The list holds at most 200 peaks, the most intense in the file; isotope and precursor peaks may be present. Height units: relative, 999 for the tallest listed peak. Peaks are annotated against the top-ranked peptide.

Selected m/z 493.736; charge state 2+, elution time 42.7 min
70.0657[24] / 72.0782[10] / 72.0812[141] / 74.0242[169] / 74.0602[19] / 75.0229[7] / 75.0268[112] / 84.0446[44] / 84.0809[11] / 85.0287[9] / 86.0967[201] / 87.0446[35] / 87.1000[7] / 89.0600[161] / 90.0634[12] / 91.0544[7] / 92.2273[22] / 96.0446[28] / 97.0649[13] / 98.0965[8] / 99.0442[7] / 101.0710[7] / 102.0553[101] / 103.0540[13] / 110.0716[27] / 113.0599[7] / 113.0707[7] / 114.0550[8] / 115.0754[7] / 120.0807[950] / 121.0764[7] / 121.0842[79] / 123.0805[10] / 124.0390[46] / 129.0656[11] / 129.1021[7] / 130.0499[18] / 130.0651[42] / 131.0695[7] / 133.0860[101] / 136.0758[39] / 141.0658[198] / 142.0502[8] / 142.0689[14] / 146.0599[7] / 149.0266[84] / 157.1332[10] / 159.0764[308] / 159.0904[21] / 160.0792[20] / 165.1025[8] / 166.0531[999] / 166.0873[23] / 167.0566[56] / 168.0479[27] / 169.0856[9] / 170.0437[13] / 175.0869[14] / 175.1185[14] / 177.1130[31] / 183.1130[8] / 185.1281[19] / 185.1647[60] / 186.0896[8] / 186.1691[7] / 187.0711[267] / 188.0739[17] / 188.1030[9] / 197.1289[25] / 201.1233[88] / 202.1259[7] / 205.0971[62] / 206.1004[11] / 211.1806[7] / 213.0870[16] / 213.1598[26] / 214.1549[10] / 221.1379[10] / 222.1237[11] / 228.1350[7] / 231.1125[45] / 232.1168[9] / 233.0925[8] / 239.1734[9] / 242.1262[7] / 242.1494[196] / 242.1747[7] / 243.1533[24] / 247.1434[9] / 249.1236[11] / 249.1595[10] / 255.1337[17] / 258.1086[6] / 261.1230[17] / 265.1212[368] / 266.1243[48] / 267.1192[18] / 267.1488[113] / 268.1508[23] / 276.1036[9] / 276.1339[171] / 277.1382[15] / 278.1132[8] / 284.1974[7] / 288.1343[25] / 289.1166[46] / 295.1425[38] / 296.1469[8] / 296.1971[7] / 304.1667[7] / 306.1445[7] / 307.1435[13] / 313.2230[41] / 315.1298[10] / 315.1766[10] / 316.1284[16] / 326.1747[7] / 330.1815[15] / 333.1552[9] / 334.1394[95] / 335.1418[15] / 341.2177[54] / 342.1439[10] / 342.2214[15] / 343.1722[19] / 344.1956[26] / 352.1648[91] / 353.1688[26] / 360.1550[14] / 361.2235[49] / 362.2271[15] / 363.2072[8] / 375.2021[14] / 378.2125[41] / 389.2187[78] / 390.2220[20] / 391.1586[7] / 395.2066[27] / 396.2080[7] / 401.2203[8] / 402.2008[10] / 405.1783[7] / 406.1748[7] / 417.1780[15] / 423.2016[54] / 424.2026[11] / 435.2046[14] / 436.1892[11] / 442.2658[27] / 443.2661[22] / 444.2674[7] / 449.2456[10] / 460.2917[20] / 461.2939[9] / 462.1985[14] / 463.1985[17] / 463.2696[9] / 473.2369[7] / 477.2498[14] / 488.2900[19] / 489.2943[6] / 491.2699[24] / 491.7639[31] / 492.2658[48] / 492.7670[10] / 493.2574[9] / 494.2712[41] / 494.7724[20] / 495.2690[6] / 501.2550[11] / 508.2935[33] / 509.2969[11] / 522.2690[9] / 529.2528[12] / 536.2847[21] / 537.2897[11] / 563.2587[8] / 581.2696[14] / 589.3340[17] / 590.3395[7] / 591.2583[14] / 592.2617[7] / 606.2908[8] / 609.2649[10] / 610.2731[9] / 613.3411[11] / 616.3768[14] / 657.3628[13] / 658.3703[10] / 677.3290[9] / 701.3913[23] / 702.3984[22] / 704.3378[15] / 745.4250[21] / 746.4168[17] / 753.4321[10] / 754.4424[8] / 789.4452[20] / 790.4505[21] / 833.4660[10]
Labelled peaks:
imm(V): 72.08
imm(E-H2O): 84.04
imm(L/I): 86.10
imm(L/I) iso1: 87.10
int. GA-CO: 101.07
imm(E): 102.06
imm(F): 120.08
imm(F) iso1: 121.08
int. GA: 129.07
int. AL-CO: 157.13
a2+: 159.08
a2+ iso1: 160.08
y1+: 166.05
y1+ iso1: 167.06
int. AL: 185.13
int. LV-CO: 185.16
int. LV-CO iso1: 186.17
b2+: 187.07
b2+ iso1: 188.07
y2-CH4SO+: 201.12
y2-CH4SO+ iso1: 202.13
int. FG: 205.10
int. FG iso1: 206.10
int. LV: 213.16
int. GAL: 242.15
int. GAL iso1: 243.15
y2+: 265.12
y2+ iso1: 266.12
int. FF-CO: 267.15
int. FF-CO iso1: 268.15
int. FGA: 276.13
int. FGA iso1: 277.14
int. ALV: 284.20
int. FF: 295.14
int. FF iso1: 296.15
a3+: 306.14
b3-H2O+: 316.13
b3+: 334.14
b3+ iso1: 335.14
int. GALV: 341.22
int. GALV iso1: 342.22
int. FFG: 352.16
int. FFG iso1: 353.17
int. FGAL: 389.22
int. FGAL iso1: 390.22
int. FFGA: 423.20
int. FFGA iso1: 424.20
y5-CH4SO+: 442.27
y4+: 449.25
b4-H2O+: 463.20
a6+: 581.27
y6-CH4SO+: 589.33
y6-CH4SO+ iso1: 590.34
b6-H2O+: 591.26
b6-H2O+ iso1: 592.26
b6+: 609.26
b7-H2O+: 704.34
Shortlist: {"GEFFGALVM(+15.99)": 0.98}
Intensity explained: 64%
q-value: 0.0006
Protein match: Larval serum protein 1 beta chain (Lsp1beta, P11996)
Protein positions: 92-100
Protein's organism: Drosophila melanogaster
Peptide ends: one end was not made by the enzyme

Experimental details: Species sampled: Drosophila melanogaster. The peptides result from digestion with trypsin. The mass spectrometer used was Q Exactive, with HCD as the fragmentation method.